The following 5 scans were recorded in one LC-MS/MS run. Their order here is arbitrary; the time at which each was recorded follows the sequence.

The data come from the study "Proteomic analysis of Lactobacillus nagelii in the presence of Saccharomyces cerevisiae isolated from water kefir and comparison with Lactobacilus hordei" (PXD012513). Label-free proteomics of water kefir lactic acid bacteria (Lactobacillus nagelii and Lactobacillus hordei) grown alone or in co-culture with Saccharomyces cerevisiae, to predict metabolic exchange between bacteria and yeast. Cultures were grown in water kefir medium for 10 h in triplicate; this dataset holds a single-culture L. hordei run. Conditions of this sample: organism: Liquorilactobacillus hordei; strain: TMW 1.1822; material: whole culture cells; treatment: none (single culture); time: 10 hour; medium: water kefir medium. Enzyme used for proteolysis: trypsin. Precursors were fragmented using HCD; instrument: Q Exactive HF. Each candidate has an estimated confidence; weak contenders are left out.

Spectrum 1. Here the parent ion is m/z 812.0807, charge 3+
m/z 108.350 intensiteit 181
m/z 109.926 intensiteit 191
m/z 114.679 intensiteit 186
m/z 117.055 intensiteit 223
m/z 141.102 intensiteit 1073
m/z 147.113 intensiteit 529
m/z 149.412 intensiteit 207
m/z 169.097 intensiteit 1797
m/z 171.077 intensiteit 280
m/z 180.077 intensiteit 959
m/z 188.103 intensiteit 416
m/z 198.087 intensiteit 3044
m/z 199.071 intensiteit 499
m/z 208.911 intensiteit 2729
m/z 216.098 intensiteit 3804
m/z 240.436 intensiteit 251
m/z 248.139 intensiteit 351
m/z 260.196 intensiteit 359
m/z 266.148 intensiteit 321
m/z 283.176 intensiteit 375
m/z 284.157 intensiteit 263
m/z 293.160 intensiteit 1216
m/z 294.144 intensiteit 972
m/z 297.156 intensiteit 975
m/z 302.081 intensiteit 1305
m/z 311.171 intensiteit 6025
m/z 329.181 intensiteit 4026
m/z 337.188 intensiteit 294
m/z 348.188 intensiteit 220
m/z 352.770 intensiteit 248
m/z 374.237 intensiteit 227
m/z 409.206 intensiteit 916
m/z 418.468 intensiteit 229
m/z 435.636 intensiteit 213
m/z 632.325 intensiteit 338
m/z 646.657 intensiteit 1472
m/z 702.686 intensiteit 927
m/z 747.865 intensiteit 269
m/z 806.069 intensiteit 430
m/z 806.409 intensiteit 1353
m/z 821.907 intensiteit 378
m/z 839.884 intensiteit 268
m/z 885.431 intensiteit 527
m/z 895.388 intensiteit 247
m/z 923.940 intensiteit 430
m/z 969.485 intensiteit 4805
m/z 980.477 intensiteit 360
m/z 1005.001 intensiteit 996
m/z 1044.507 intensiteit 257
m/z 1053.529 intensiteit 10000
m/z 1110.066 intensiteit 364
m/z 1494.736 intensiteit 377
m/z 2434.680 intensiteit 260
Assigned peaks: 147.113 [y1+], 260.196 [y2+], 374.237 [y3+], 632.325 [y5+], 1494.736 [y12+], 747.865 [y12++], 885.431 [y14++], 969.485 [y16++], 1005.001 [y17++], 1053.529 [y18++], 702.686 [y18+++], 1110.066 [y19++], 216.098 [b2+], 329.181 [b3+], 1044.507 [y18-H2O++], 198.087 [b2-H2O+], 199.071 [b2-NH3+], 311.171 [b3-H2O+], 409.206 [b4-NH3+], 188.103 [a2+], 806.069 [precursor-H2O+++], 806.409 [precursor-NH3+++], 141.102 [PA-CO internal], 169.097 [PA internal], 266.148 [PAP internal], 297.156 [PAQ internal], 337.188 [PAPA internal]
Leading candidate: QSIPAPAQFYSELVRDEENIK - firm, 99%
tR = 109.2 min

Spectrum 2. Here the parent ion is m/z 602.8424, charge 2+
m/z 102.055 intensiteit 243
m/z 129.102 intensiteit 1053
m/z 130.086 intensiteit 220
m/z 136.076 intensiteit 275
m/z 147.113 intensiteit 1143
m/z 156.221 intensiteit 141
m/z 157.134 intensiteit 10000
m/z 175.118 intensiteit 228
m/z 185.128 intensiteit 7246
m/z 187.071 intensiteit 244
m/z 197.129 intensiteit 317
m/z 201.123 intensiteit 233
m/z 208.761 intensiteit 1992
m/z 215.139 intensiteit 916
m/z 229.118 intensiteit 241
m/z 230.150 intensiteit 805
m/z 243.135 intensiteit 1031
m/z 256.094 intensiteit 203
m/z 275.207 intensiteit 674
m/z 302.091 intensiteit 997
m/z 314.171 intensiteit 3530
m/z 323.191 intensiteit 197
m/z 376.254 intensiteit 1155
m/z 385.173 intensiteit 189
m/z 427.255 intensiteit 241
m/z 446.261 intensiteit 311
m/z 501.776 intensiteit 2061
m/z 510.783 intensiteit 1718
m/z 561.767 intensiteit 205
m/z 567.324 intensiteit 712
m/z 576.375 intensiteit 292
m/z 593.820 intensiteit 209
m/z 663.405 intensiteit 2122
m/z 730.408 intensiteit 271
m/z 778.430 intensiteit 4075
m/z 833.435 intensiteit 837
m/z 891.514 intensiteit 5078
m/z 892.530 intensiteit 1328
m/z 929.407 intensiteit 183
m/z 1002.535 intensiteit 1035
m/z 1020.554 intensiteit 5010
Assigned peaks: 147.113 [y1+], 275.207 [y2+], 376.254 [y3+], 576.375 [y5+], 663.405 [y6+], 778.430 [y7+], 891.514 [y8+], 446.261 [y8++], 1020.554 [y9+], 510.783 [y9++], 567.324 [y10++], 185.128 [b2+], 314.171 [b3+], 427.255 [b4+], 129.102 [y1-H2O+], 130.086 [y1-NH3+], 501.776 [y9-H2O++], 157.134 [a2+], 197.129 [IT-H2O internal], 201.123 [SI internal], 215.139 [IT internal], 229.118 [LD internal], 230.150 [TK internal], 243.135 [LE internal], 102.055 [immonium E]
Leading candidate: ALELDSSITKK - firm, 99%
tR = 51.5 min

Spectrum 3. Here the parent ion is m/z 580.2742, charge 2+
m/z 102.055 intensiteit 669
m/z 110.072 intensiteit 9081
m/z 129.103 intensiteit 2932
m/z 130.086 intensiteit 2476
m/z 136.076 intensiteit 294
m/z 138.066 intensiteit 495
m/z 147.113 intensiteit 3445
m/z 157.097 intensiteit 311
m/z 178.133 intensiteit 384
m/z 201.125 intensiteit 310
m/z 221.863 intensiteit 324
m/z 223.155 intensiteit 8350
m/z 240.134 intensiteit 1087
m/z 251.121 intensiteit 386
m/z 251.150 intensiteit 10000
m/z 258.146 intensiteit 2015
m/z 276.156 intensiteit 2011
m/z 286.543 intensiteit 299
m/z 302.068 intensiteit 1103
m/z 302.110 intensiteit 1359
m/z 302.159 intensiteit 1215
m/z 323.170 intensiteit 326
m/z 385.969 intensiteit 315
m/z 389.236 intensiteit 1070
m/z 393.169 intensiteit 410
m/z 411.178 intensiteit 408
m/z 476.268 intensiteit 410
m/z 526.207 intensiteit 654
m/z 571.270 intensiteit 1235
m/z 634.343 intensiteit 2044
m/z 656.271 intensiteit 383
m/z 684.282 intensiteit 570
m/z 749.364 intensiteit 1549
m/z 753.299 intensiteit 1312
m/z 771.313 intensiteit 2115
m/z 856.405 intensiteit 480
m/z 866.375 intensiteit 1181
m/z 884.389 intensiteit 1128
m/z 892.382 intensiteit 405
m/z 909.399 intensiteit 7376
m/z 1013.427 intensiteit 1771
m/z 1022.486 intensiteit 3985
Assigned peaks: 147.113 [y1+], 276.156 [y2+], 389.236 [y3+], 476.268 [y4+], 634.343 [y6+], 749.364 [y7+], 909.399 [y8+], 1022.486 [y9+], 251.150 [b2+], 411.178 [b3+], 526.207 [b4+], 684.282 [b6+], 771.313 [b7+], 884.389 [b8+], 1013.427 [b9+], 129.103 [y1-H2O+], 130.086 [y1-NH3+], 258.146 [y2-H2O+], 892.382 [y8-NH3+], 393.169 [b3-H2O+], 753.299 [b7-H2O+], 866.375 [b8-H2O+], 223.155 [a2+], 571.270 [precursor-H2O++], 201.125 [SL internal], 102.055 [immonium E], 110.072 [immonium H]
Leading candidate: HLC[Carbamidomethyl]DGTSLEK - firm, 99%
tR = 31.0 min

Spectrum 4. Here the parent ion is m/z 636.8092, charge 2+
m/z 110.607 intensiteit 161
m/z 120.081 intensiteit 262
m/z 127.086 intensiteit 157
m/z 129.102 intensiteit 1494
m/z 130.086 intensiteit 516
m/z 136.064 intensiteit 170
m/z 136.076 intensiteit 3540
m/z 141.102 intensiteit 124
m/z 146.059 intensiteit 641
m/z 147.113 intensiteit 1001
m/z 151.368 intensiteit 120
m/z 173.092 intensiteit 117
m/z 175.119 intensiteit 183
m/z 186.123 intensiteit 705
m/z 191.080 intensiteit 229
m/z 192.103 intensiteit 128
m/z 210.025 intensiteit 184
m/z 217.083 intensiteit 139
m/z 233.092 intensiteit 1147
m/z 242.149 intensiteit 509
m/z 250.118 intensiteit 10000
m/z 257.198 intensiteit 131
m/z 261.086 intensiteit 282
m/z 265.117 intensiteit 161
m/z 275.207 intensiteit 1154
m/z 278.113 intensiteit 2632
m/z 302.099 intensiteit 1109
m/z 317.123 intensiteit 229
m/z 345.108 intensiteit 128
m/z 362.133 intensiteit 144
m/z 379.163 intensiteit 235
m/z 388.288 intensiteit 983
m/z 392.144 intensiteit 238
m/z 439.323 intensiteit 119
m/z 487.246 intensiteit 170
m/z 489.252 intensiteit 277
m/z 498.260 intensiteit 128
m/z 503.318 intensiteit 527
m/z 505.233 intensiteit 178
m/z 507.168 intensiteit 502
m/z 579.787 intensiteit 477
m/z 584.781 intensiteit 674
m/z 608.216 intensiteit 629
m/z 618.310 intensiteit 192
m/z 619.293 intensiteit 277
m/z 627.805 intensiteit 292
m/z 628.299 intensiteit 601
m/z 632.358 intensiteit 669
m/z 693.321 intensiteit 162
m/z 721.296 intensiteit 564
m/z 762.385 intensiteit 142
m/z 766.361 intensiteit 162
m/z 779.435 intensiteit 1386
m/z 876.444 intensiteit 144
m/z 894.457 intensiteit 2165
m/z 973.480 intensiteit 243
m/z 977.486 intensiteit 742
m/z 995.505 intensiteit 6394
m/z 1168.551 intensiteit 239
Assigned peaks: 147.113 [y1+], 275.207 [y2+], 388.288 [y3+], 503.318 [y4+], 632.358 [y5+], 779.435 [y6+], 894.457 [y7+], 995.505 [y8+], 498.260 [y8++], 579.787 [y9++], 278.113 [b2+], 379.163 [b3+], 129.102 [y1-H2O+], 130.086 [y1-NH3+], 257.198 [y2-H2O+], 876.444 [y7-H2O+], 977.486 [y8-H2O+], 489.252 [y8-H2O++], 261.086 [b2-NH3+], 362.133 [b3-NH3+], 250.118 [a2+], 627.805 [precursor-H2O++], 628.299 [precursor-NH3++], 217.083 [TD internal], 265.117 [YT internal], 392.144 [DFE internal], 505.233 [FEDI internal], 507.168 [DFED internal], 120.081 [immonium F], 136.076 [immonium Y]
Leading candidate: NYTDFEDIKK - firm, 99%
tR = 53.3 min

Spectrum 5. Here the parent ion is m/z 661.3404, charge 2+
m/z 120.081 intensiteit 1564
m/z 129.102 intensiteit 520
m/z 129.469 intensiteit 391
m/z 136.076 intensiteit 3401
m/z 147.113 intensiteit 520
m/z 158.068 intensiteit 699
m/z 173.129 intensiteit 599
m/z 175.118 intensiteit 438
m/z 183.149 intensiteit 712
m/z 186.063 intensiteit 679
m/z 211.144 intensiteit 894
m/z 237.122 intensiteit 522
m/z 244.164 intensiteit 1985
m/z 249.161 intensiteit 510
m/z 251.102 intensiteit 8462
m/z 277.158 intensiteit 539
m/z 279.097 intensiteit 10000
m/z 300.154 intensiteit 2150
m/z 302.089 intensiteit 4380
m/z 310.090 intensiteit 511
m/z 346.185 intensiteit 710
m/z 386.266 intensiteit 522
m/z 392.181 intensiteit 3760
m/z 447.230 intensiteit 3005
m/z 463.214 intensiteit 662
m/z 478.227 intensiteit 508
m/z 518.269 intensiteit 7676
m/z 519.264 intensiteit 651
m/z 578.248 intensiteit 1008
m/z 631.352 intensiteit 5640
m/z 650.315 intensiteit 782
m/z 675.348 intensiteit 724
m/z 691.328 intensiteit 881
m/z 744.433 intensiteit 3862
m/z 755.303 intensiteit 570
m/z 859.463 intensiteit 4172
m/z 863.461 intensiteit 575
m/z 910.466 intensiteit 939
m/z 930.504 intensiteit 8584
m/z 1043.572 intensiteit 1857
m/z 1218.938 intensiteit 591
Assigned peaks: 175.118 [y1+], 346.185 [y3+], 447.230 [y4+], 518.269 [y5+], 631.352 [y6+], 744.433 [y7+], 859.463 [y8+], 930.504 [y9+], 1043.572 [y10+], 279.097 [b2+], 392.181 [b3+], 463.214 [b4+], 578.248 [b5+], 691.328 [b6+], 251.102 [a2+], 300.154 [IAD internal], 136.076 [immonium Y]
Leading candidate: DYIADLIATNGR - firm, 99%
tR = 91.4 min